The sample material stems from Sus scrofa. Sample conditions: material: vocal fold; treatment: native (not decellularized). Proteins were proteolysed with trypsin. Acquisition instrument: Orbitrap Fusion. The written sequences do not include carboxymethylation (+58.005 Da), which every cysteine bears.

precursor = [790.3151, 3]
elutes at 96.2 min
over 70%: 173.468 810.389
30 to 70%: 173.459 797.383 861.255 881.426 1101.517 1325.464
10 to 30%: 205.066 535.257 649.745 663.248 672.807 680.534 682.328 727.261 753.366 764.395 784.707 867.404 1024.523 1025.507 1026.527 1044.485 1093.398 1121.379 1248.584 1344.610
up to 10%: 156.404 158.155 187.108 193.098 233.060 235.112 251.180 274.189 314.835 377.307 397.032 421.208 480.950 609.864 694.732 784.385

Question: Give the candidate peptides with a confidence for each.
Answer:
* CACSNHEPYFGYAGAFNCLK - firm

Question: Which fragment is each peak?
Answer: [(205.07, "a2"), (233.06, "b2"), (235.11, "int(YA)"), (421.21, "y3"), (535.26, "y4"), (682.33, "y5"), (753.37, "y6"), (810.39, "y7"), (861.26, "b7"), (881.43, "y8"), (1044.49, "y9"), (1101.52, "y10"), (1121.38, "b9"), (1248.58, "y11"), (1325.46, "b11")]

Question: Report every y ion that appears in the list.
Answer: y3, y4, y5, y6, y7, y8, y9, y10 and y11.